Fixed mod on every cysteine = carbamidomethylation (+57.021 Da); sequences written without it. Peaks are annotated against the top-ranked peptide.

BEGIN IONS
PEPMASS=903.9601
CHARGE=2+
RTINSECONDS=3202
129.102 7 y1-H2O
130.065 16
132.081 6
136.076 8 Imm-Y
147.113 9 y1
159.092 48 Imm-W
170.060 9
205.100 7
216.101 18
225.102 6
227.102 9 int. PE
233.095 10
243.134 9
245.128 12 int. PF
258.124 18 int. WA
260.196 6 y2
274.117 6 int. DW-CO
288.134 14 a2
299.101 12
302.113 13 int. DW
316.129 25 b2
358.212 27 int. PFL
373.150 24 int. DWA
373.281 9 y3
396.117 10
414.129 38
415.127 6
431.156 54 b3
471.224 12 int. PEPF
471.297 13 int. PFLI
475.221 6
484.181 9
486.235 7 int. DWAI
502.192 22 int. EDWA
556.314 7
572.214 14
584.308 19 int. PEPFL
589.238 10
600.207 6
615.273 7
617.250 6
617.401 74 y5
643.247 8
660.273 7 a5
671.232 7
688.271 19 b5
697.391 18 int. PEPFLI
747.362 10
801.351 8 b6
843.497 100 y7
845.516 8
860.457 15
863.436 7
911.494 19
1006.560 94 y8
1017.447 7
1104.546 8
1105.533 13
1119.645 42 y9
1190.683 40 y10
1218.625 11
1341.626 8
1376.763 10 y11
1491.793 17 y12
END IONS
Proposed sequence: WEDWAIYPEPFLIK
Posterior probability: 0.99
Runners-up: none close
Modifications: none
Monoisotopic mass: 1805.9029 Da
Cleavages seen: 10 of 13
Taxon: Homo sapiens
Residues whose order the peaks leave open: W1-E2, P8-E9, P10-F11

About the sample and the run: The sample was sourced from Homo sapiens. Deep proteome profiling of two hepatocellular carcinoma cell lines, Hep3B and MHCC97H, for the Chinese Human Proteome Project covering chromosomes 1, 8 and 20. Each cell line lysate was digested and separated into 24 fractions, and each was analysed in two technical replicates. Recorded for this sample: run type: fraction series; strain: Hep3B; material: cells; health: hepatocellular carcinoma; method: Q Exactive, data-dependent LC-MS/MS; fraction: fraction 13. Fragmentation type: HCD.